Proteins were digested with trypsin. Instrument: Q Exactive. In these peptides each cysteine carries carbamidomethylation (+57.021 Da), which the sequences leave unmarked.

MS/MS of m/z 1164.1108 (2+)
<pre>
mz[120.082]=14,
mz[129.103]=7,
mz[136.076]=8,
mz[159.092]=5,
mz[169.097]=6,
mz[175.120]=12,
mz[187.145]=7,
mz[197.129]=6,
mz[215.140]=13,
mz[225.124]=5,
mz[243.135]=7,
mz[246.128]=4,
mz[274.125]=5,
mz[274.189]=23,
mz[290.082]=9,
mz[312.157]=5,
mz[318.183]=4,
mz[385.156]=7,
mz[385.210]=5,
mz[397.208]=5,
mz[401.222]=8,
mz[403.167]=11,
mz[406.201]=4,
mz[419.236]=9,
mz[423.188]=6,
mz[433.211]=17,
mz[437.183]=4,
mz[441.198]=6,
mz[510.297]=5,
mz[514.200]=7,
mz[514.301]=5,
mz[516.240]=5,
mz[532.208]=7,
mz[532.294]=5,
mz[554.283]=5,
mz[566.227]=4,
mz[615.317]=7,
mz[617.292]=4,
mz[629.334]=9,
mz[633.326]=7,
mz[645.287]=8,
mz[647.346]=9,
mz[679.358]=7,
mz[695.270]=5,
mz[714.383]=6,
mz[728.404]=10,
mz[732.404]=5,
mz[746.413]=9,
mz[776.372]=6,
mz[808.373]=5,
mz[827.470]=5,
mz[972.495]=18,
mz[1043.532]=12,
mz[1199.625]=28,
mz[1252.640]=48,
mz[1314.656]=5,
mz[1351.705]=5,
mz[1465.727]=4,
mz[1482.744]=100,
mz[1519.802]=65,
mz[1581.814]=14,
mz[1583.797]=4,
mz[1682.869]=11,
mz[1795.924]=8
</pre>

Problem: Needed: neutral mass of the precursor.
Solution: In daltons, 2326.207, from (m/z − 1.00728) × 2.

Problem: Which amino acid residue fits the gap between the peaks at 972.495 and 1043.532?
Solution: For a gap of 71.037, the match is alanine (A), with residue mass 71.037.

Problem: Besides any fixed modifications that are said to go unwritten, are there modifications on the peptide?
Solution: None.

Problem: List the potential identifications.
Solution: TLFGIDVVPADGVAPVWNSDVR
Confidence: 99%

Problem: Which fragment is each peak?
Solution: 175.120 (y1), 274.189 (y2), 776.372 (y6), 972.495 (y8), 1043.532 (y9), 1199.625 (y11), 1314.656 (y12), 1482.744 (y14), 1581.814 (y15), 1795.924 (y17), 215.140 (b2), 419.236 (b4), 647.346 (b6), 746.413 (b7), 1465.727 (y14-NH3), 197.129 (b2-H2O), 401.222 (b4-H2O), 514.301 (b5-H2O), 629.334 (b6-H2O), 728.404 (b7-H2O), 827.470 (b8-H2O), 187.145 (a2), 169.097 (int PA), 318.183 (int LFG), 385.210 (int GIDV), 433.211 (int FGID), 120.082 (F immonium), 159.092 (W immonium)

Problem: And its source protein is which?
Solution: Probable cytosolic oligopeptidase A (CYOP, Q949P2), residues 381 to 402 (not unique: other genes encoding it, 1).